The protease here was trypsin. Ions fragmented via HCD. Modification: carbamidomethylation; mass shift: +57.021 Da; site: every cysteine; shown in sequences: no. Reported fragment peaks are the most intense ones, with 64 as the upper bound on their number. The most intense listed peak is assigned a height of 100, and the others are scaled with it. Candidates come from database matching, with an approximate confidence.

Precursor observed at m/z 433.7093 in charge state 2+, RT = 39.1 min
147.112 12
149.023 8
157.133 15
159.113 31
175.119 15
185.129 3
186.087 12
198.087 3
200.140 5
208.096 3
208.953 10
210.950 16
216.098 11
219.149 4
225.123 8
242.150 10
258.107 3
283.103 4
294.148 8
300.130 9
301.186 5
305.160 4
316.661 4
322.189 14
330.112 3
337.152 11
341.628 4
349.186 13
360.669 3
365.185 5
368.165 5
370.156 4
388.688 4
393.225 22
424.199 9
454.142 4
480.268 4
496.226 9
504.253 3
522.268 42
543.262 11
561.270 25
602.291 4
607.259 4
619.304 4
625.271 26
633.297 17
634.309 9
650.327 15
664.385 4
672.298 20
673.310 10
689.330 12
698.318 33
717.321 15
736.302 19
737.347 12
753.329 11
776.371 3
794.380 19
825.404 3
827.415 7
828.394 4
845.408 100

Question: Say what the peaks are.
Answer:
| m/z | ion |
|---|---|
| 147.112 | y1 |
| 294.148 | y2 |
| 365.185 | y3 |
| 496.226 | y4 |
| 625.271 | y5 |
| 753.329 | y6 |
| 242.150 | b2 |
| 301.186 | y3-CH4SO |
| 561.270 | y5-CH4SO |
| 607.259 | y5-H2O |
| 689.330 | y6-CH4SO |
| 736.302 | y6-NH3 |
| 368.165 | y6-H2O++ |
| 225.123 | b2-NH3 |

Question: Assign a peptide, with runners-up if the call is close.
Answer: LQEMAM(+15.99)K
ID confidence: confident, 98%

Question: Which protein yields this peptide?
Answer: Peptidyl-prolyl cis-trans isomerase (AZI85_14125, A0A150WV93, Bdellovibrio bacteriovorus), residues 83 to 89 (not unique: other genes encoding it, 2).

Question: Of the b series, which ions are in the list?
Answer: b2.